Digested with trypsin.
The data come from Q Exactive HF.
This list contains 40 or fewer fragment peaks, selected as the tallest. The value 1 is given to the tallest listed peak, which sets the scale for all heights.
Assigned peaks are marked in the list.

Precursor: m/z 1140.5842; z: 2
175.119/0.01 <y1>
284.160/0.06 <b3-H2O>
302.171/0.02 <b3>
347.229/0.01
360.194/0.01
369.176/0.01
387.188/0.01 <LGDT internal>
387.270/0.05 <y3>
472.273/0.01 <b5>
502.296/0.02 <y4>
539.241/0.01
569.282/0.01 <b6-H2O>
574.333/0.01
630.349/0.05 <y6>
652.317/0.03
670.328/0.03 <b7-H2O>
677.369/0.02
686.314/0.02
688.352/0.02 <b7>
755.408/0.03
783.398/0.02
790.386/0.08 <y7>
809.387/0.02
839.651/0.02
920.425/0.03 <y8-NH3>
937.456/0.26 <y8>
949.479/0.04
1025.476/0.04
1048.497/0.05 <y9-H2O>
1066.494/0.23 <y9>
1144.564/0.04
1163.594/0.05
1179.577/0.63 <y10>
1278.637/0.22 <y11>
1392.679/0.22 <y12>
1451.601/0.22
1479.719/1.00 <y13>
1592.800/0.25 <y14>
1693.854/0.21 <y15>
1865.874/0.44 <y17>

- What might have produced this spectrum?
  STILGDTISNVLEFC[Carbamidomethyl]GADVLR [confident, 99%]